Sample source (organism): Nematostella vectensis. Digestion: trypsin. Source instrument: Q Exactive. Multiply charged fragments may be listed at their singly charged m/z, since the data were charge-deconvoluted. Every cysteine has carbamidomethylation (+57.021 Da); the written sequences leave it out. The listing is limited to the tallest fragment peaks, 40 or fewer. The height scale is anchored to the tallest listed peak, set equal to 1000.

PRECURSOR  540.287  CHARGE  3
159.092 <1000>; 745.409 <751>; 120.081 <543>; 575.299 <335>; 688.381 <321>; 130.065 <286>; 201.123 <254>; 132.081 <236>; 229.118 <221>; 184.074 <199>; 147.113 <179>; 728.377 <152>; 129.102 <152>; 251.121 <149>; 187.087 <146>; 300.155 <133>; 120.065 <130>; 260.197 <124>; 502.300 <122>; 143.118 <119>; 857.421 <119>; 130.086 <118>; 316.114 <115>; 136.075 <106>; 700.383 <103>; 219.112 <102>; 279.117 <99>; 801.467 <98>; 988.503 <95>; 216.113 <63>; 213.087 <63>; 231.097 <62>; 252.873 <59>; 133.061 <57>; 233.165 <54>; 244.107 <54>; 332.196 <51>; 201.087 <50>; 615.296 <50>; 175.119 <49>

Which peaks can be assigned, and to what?
147.113 y1 +K, 260.197 y2 +L, 575.299 y5 +DEA, 688.381 y6 +L, 745.409 y7 +G, 988.503 y9 +GW, 229.118 b2 +VE, 300.155 b3 +A, 129.102 y1-H2O, 130.086 y1-NH3, 728.377 y7-NH3, 201.123 a2, 201.087 int. EA, 216.113 int. GW-CO, 219.112 int. AF, 244.107 int. GW, 316.114 int. DEA, 332.196 int. AFI, 120.081 imm. F, 159.092 imm. W

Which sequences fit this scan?
VEAFIAGWGLDEALK
Probability: 99%